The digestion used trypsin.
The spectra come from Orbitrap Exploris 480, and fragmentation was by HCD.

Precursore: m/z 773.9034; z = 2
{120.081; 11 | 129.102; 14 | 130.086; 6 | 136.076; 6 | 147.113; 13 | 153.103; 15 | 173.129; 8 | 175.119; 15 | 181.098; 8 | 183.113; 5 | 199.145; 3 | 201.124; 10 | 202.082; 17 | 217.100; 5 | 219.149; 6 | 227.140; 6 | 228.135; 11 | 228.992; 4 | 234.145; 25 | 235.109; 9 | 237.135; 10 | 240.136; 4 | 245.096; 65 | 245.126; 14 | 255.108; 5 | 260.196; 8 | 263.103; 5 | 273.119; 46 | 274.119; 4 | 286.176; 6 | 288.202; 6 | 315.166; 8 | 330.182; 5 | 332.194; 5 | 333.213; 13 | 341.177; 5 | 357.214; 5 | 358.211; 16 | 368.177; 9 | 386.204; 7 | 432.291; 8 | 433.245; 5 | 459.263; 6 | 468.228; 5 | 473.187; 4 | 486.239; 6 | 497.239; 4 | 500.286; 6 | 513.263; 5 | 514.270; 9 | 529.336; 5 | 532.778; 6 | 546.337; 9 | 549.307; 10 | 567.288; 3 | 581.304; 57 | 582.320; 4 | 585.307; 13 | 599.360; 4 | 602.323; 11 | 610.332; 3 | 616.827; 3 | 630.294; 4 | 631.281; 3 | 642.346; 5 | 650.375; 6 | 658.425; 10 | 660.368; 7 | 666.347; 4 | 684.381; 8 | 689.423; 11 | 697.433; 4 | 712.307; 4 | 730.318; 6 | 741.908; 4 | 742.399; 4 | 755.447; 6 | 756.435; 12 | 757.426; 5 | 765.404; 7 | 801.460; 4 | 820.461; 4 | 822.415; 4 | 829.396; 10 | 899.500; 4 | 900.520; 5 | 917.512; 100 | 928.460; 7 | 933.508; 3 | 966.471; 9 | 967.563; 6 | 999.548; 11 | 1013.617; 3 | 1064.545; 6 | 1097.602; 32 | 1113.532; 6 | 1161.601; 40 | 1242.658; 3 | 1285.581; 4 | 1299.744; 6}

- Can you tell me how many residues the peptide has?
  Peptide length = 16 residues.

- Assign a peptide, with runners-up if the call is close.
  {"ISGGAPM(ox)PMGTVVVSK": "99%"}

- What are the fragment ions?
  147.113 (y1+), 234.145 (y2+), 333.213 (y3+), 689.423 (y7+), 820.461 (y8+), 917.512 (y9+), 459.263 (y9++), 1064.545 (y10+), 532.778 (y10++), 1161.601 (y11+), 581.304 (y11++), 616.827 (y12++), 201.124 (b2+), 315.166 (b4+), 386.204 (b5+), 630.294 (b7+), 129.102 (y1-H2O+), 130.086 (y1-NH3+), 899.500 (y9-H2O+), 1097.602 (y11-CH4SO+), 549.307 (y11-CH4SO++), 183.113 (b2-H2O+), 240.136 (b3-H2O+), 173.129 (a2+), 358.211 (a5+), 741.908 (precursor-CH4SO++), 202.082 (internal SGG), 273.119 (internal SGGA), 286.176 (internal VVS), 357.214 (internal GTVV), 473.187 (internal PM(ox)PM), 486.239 (internal PMGTV), 585.307 (internal PMGTVV)

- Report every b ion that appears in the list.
  b2, b4, b5 and b7.